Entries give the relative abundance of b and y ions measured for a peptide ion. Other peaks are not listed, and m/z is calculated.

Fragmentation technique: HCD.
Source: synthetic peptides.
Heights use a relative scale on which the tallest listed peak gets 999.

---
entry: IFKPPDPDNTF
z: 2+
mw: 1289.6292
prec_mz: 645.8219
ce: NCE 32
mz_array: [166.086, 261.160, 267.134, 381.177, 389.255, 455.737, 486.307, 512.759, 563.282, 593.257, 698.387, 708.284, 805.336, 902.389, 910.467, 1024.510, 1030.484, 1125.557, 1177.552]
intensity_array: [252, 210, 247, 20, 33, 16, 59, 11, 9, 240, 135, 15, 100, 999, 75, 105, 553, 18, 187]
assignment: ["y1+", "b2+", "y2+", "y3+", "b3+", "b8++", "b4+", "b9++", "b10++", "y5+", "b6+", "y6+", "y7+", "y8+", "b8+", "b9+", "y9+", "b10+", "y10+"]

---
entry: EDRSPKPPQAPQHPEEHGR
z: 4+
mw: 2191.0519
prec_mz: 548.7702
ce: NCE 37
mz_array: [175.119, 232.140, 362.672, 369.199, 401.178, 405.709, 431.202, 461.557, 488.210, 493.908, 498.242, 518.265, 543.757, 553.783, 579.276, 627.284, 643.305, 666.339, 691.832, 713.358, 724.337, 734.868, 740.358, 810.410, 861.396, 1086.508, 1106.559, 1157.545]
intensity_array: [142, 79, 661, 237, 172, 212, 77, 115, 188, 196, 327, 55, 126, 150, 158, 330, 58, 218, 345, 583, 999, 104, 172, 52, 159, 287, 44, 83]
assignment: ["y1+", "y2+", "y6++", "y3+", "b3+", "b7++", "y7++", "y12+++", "b4+", "y13+++", "y4+", "b9++", "y9++", "b10++", "y10++", "y5+", "y11++", "b12++", "y12++", "b6+", "y6+", "b13++", "y13++", "b7+", "y7+", "y9+", "b10+", "y10+"]

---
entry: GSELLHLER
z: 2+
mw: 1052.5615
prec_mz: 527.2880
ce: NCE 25
mz_array: [145.061, 175.119, 274.103, 277.656, 304.162, 334.198, 387.187, 390.740, 417.246, 455.261, 498.777, 500.271, 554.305, 637.330, 667.389, 750.414, 780.473, 879.457, 909.515]
intensity_array: [71, 133, 332, 76, 136, 94, 334, 239, 276, 272, 175, 114, 999, 121, 553, 65, 172, 65, 53]
assignment: ["b2+", "y1+", "b3+", "y4++", "y2+", "y5++", "b4+", "y6++", "y3+", "y7++", "y8++", "b5+", "y4+", "b6+", "y5+", "b7+", "y6+", "b8+", "y7+"]